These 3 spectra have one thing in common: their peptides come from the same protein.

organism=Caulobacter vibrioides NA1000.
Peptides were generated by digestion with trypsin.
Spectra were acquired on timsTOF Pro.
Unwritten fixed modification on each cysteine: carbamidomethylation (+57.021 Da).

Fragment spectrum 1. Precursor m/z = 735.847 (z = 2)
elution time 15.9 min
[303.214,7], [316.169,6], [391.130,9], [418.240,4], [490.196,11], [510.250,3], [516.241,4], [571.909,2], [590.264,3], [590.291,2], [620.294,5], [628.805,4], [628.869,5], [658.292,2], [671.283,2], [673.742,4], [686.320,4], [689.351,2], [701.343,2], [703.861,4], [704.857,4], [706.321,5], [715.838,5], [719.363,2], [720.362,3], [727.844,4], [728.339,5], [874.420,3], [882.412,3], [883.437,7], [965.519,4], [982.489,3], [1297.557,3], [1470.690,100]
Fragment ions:
303.214,y2
418.240,y3
490.196,b4
516.241,y4-NH3
620.294,y10-NH3²⁺
628.805,y10²⁺
686.320,y11²⁺
719.363,y6
1470.690,prec
Putative IDs: {"VDQM[Oxidation]VYSVDDKR": "near certain, 99%"}

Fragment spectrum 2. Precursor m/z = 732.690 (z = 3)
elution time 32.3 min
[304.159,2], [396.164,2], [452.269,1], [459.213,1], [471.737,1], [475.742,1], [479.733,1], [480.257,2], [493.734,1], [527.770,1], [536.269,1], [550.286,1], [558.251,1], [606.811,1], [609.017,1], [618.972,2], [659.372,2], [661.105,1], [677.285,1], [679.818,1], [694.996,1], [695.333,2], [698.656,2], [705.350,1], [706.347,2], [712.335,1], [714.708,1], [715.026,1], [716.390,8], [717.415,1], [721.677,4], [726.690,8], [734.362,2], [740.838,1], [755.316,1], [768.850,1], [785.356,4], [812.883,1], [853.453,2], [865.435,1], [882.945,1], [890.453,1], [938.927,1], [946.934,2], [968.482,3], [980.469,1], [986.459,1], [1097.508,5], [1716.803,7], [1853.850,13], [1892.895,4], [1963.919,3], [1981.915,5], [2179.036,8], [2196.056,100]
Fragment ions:
304.159,y2
475.742,y8-H2O²⁺
480.257,b4
493.734,b8²⁺
659.372,y5
694.996,y17³⁺
695.333,y17³⁺ iso1
705.350,y12²⁺
716.390,y6
726.690,prec-H2O³⁺
740.838,b12²⁺
785.356,y13²⁺
853.453,y7
946.934,b16²⁺
968.482,y8
986.459,b8
1097.508,y9
1716.803,y14
1853.850,y15
1892.895,b16
1963.919,y16-H2O
1981.915,y16
2196.056,prec
Putative IDs: {"LTQHFCQALEDHGLIEER": "near certain, 99%"}

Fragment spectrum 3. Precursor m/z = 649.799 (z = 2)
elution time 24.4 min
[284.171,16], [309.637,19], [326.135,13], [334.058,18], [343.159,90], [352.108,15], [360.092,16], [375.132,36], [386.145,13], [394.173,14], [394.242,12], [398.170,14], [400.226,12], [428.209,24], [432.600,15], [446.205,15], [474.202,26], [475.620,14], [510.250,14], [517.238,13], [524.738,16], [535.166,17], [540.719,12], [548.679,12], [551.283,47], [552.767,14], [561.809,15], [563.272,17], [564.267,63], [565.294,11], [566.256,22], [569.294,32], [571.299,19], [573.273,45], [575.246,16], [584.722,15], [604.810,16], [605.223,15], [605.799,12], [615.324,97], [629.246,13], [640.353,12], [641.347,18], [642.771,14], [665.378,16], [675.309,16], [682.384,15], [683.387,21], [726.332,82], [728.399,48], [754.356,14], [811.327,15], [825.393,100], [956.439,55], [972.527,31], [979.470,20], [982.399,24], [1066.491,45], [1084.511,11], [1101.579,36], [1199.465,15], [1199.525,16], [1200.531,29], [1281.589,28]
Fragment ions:
326.135,b3-NH3
343.159,b3
375.132,DQM internal
446.205,a4
474.202,b4
563.272,y5
573.273,b5
726.332,y6
825.393,y7
956.439,y8
1066.491,y9-H2O
1084.511,y9
1199.525,y10
Putative IDs: {"VDQMVYSVDDK": "near certain, 99%"}

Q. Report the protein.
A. Methionine--tRNA ligase (metG, B8H5U4).

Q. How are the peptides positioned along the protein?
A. LTQHFCQALEDHGLIEER (103-120), VDQMVYSVDDK (121-131), VDQMVYSVDDKR (121-132).

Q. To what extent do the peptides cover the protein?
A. 30 of its 569 residues (5%).